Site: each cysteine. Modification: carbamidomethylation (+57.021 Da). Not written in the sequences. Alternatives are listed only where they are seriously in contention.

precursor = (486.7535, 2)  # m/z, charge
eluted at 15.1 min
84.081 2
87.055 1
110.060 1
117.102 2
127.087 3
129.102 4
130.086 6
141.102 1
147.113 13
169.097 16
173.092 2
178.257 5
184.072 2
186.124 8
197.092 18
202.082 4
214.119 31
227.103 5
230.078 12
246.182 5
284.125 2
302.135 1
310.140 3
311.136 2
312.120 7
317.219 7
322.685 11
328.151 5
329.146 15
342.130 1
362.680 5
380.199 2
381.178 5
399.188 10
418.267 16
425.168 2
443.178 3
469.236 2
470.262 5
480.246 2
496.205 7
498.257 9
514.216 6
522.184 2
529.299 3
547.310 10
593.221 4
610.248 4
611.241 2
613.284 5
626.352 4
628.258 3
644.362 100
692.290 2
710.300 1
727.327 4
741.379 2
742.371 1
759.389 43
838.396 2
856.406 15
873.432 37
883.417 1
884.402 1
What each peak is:
- imm. K-NH3, 84.081
- imm. N, 87.055
- y1-H2O, 129.102
- y1-NH3, 130.086
- y1, 147.113
- internal TA, 173.092
- a2, 186.124
- b2-NH3, 197.092
- internal ND-CO, 202.082
- b2, 214.119
- internal PE, 227.103
- internal ND, 230.078
- y2, 246.182
- internal ETA-H2O, 284.125
- internal ETA, 302.135
- internal PET-H2O, 310.140
- b3-H2O, 311.136
- b3-NH3, 312.120
- y3, 317.219
- y6++, 322.685
- internal PET, 328.151
- b3, 329.146
- internal DPE, 342.130
- y7++, 380.199
- internal PETA, 399.188
- y4, 418.267
- internal DPET, 443.178
- internal PETAV, 498.257
- y5-H2O, 529.299
- y5, 547.310
- y6-H2O, 626.352
- y6, 644.362
- b7-NH3, 710.300
- b7, 727.327
- y7-H2O, 741.379
- y7, 759.389
- y8-NH3, 856.406
- y8, 873.432
Top hit: VNDPETAVK (99%)
Mods: none
Formula: C41H69N11O16
Explained intensity: 82%
Backbone bonds with an ion: 8 of 8
Species: Homo sapiens
Observed mass: 971.492 Da

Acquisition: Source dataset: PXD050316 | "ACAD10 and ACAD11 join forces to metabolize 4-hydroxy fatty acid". This one is from Homo sapiens. The peptides result from digestion with trypsin. Peptides were fragmented with HCD and the spectra were recorded on Orbitrap Fusion Lumos.